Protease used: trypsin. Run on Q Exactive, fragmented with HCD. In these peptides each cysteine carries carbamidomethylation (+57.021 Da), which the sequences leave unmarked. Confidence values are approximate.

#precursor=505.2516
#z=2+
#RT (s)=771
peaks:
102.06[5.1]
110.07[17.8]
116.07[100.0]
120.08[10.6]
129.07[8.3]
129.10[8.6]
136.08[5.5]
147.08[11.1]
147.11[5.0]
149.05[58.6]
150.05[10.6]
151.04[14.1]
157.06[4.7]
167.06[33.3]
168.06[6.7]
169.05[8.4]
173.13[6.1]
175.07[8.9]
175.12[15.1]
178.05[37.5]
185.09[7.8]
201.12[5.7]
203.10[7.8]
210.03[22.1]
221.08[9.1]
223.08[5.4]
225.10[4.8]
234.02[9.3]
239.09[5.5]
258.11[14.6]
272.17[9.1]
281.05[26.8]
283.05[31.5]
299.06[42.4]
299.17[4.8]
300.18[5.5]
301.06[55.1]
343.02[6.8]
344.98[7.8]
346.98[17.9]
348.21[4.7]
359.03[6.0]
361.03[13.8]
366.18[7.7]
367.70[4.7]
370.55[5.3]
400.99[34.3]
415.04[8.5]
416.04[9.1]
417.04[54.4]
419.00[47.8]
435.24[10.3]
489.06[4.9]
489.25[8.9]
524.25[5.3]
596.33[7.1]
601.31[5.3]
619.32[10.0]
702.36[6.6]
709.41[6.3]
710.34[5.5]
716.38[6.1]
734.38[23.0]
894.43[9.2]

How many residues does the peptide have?
10 residues long.

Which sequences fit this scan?
SSTPLHSPSP, probability 99%

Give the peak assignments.
110.07 immonium H
116.07 y1
147.08 a2
157.06 b2-H2O
175.07 b2
185.09 y2-H2O
203.10 y2
258.11 b3-H2O
367.70 y7 2+
435.24 internal PLHS
524.25 y5
619.32 y6-H2O
716.38 y7-H2O
734.38 y7
894.43 b9

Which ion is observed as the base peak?
It is y1 at m/z 116.07: the last residue (P), charge 1+.

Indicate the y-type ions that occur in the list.
y1, y2, y5 and y7.

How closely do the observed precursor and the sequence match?
Using the theoretical m/z of 505.2511, one obtains an error of +1.0 ppm.

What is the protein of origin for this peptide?
BAG family molecular chaperone regulator 3 (BAG3, O95817), residues 283 to 292.